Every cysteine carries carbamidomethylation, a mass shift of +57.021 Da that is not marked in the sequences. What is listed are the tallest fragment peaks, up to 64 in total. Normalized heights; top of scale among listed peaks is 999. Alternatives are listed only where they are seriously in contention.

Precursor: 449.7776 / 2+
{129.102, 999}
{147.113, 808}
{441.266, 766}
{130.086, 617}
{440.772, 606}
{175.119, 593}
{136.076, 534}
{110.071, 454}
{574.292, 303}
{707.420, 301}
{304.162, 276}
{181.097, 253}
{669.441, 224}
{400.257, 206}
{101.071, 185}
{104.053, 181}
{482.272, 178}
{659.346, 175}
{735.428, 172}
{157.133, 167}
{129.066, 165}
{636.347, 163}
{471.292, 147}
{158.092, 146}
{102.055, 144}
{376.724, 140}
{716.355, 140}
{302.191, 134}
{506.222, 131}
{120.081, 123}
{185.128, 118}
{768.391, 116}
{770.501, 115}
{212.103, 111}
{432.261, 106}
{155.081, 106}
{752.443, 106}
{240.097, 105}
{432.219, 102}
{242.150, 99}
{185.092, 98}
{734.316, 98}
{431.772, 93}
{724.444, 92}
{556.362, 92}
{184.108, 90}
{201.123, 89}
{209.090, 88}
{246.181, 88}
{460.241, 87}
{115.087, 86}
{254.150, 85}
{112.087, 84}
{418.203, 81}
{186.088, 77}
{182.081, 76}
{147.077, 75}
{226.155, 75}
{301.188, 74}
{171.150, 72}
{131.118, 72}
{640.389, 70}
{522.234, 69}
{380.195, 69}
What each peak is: 101.071 [a1+]; 112.087 [imm(R-NH3)]; 129.102 [y1-H2O+]; 130.086 [y1-NH3+]; 147.113 [y1+]; 212.103 [b2-H2O+]; 246.181 [y2+]; 254.150 [internal PGV]; 376.724 [b7++]; 400.257 [y4+]; 440.772 [precursor-H2O++]; 441.266 [precursor-NH3++]; 482.272 [b4-NH3+]; 556.362 [y5+]; 636.347 [b6-NH3+]; 669.441 [y6+]; 724.444 [a7+]; 752.443 [b7+]
Leading candidate: QTLRPGVK
Probability: 0.99
Not ruled out: none found
Modifications: none
Theoretical neutral mass: 897.5396 Da
Precursor mass error: +1.2 ppm
Explained intensity: 44%
Bond coverage: 5 of 7
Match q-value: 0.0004
Observed mass: 897.541 Da

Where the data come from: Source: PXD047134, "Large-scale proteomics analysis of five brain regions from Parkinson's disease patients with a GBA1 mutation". The sample analysed here came from Homo sapiens. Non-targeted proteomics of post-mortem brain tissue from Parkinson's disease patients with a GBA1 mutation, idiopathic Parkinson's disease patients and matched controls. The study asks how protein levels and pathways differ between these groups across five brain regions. The peptides come from proteins digested with trypsin. Recorded with HCD fragmentation (instrument: Q Exactive HF).